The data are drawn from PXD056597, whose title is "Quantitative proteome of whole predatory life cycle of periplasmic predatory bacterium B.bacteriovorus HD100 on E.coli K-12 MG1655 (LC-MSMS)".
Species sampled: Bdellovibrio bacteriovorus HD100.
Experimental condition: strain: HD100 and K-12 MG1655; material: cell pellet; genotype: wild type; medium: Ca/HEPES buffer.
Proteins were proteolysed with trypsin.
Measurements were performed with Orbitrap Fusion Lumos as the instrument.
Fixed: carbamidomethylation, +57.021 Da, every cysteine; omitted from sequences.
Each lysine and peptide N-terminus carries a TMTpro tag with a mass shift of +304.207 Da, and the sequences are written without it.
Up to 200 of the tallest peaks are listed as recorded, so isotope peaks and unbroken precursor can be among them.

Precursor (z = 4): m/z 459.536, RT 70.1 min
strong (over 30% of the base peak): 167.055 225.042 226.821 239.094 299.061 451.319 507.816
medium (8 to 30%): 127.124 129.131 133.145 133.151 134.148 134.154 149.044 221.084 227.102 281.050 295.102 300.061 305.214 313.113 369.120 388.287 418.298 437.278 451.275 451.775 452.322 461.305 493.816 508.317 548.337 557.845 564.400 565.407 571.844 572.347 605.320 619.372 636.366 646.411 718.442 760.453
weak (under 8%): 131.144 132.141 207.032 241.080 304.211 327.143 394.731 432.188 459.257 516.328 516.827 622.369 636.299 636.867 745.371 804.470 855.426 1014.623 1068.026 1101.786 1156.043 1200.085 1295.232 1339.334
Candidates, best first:
1) RPETLLQEIK: high
Bond coverage: 6 of 9; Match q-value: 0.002; Protein match: PLD phosphodiesterase domain-containing protein (Bd3603, Q6MHE6); Residues: 51-60; Organism: Bdellovibrio bacteriovorus
Interpreted peaks: 127.124 -> reporter, 129.131 -> reporter, 131.144 -> reporter, 132.141 -> reporter, 133.145 -> reporter, 133.151 -> reporter, 134.148 -> reporter, 134.154 -> reporter, 305.214 -> intact tag, 394.731 -> b4++, 451.275 -> b5++, 451.319 -> y1, 451.775 -> b5++ 13C, 452.322 -> y1 13C, 507.816 -> b6++, 508.317 -> b6++ 13C, 564.400 -> y2, 565.407 -> y2 13C, 571.844 -> b7++, 572.347 -> b7++ 13C, 636.366 -> b8++, 636.867 -> b8++ 13C, 804.470 -> y4-NH3, 1014.623 -> b6